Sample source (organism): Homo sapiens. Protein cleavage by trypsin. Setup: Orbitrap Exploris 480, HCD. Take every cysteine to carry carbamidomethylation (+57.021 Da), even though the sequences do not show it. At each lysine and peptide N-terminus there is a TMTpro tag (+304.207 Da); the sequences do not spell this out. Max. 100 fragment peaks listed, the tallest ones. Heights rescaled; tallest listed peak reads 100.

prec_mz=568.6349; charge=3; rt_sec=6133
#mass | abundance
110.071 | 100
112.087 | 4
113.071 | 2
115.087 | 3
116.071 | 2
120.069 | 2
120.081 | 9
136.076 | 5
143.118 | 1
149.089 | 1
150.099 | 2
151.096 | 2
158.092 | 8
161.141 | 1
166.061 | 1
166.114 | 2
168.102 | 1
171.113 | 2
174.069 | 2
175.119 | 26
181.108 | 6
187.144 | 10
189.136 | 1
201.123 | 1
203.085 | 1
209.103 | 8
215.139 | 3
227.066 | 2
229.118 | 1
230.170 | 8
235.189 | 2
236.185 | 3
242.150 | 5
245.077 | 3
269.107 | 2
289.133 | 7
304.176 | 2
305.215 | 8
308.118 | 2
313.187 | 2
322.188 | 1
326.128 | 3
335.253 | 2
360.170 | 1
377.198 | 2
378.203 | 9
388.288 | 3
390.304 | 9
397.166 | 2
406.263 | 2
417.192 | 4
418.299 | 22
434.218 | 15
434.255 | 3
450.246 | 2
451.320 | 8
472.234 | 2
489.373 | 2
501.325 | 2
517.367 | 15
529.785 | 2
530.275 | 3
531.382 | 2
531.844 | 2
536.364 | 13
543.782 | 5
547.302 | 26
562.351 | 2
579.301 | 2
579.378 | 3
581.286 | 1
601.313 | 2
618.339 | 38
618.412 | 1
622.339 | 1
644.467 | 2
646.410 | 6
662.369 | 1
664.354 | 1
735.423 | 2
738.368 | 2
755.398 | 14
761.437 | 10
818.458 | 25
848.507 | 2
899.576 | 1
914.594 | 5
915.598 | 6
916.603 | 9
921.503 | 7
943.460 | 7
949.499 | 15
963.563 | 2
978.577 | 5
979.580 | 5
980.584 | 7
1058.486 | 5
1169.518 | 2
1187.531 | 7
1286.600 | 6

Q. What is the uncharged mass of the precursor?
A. 1702.883 Da, where the mass equals 3 times (m/z − 1.00728).

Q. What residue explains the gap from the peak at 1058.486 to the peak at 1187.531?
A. The difference is 129.045, which corresponds to glutamate (E), residue mass 129.043.

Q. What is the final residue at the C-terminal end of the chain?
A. Arginine, written R.

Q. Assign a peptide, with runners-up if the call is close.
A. LVEDGMHALGAMR
P(correct): 99%

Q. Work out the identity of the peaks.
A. 110.071 immonium H, 112.087 immonium R-NH3, 143.118 int(LG-CO), 158.092 y1-NH3, 171.113 int(LG), 175.119 y1, 181.108 int(HA-CO), 201.123 int(VE-CO), 203.085 int(AM), 209.103 int(HA), 227.066 int(ED-H2O), 229.118 int(VE), 242.150 int(ALG), 245.077 int(ED), 269.107 int(MH), 289.133 y2-NH3, 305.215 intact tag, 313.187 int(ALGA), 322.188 int(HAL), 326.128 int(GMH), 360.170 y3-NH3, 377.198 y3, 378.203 y7++, 390.304 a1, 397.166 int(GMHA), 417.192 y4-NH3, 418.299 b1, 434.218 y4, 472.234 y9++, 489.373 a2, 517.367 b2, 530.275 y5-NH3, 543.782 b7++, 547.302 y5, 579.301 b8++, 601.313 y6-NH3, 618.339 y6, 618.412 a3, 646.410 b3, 664.354 b10++, 738.368 y7-NH3, 755.398 y7, 761.437 b4, 818.458 b5, 921.503 a6, 943.460 y9, 949.499 b6, 1058.486 y10, 1169.518 y11-H2O, 1187.531 y11, 1286.600 y12

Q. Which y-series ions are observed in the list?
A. y1, y3, y4, y5, y6, y7, y9, y10, y11 and y12.

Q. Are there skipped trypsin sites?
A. No missed cleavages.

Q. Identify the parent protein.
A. Vacuolar fusion protein MON1 homolog B (MON1B, Q7L1V2), residues 369 to 381.

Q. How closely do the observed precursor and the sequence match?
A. Calculated m/z: 568.6346; error: +0.5 ppm.